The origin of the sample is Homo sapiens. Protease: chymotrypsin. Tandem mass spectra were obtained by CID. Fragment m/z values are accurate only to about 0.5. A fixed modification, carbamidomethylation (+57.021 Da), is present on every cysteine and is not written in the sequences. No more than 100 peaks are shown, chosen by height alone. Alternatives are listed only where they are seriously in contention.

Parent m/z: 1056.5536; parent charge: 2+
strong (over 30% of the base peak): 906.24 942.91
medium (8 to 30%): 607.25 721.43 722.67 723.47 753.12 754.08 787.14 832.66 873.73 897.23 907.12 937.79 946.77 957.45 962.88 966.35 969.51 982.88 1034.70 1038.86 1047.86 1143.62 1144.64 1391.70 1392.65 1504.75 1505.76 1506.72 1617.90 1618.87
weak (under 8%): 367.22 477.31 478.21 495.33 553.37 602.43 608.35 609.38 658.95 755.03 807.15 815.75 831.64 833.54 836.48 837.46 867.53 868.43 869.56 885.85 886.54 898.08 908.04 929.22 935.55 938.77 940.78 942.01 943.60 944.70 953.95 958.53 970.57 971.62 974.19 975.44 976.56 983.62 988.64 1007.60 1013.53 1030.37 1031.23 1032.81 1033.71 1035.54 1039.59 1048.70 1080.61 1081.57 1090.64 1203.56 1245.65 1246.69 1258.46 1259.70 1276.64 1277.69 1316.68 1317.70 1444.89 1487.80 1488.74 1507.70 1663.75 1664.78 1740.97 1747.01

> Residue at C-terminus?
Residue: tyrosine (Y).

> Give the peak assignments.
m/z 367.22: y3
m/z 495.33: y4
m/z 721.43: y6
m/z 935.55: y8
m/z 1143.62: y10
m/z 906.24: y16^2+
m/z 969.51: b9
m/z 1276.64: b12
m/z 1391.70: b13
m/z 1504.75: b14
m/z 753.12: b14^2+
m/z 1617.90: b15
m/z 873.73: b16^2+
m/z 937.79: b17^2+
m/z 477.31: y4-H2O
m/z 988.64: y9-H2O
m/z 607.25: b6-H2O
m/z 1259.70: b12-NH3
m/z 1047.86: parent-H2O^2+
m/z 970.57: b9 iso1
m/z 1144.64: y10 iso1
m/z 1277.69: b12 iso1
m/z 1392.65: b13 iso1
m/z 1618.87: b15 iso1

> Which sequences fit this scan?
STLPPETKDHAVDLIQKGY [very strong]

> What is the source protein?
Complement C4-A (C4A, P0C0L4), residues 1035 to 1053; the same sequence is also encoded elsewhere (other genes: 1).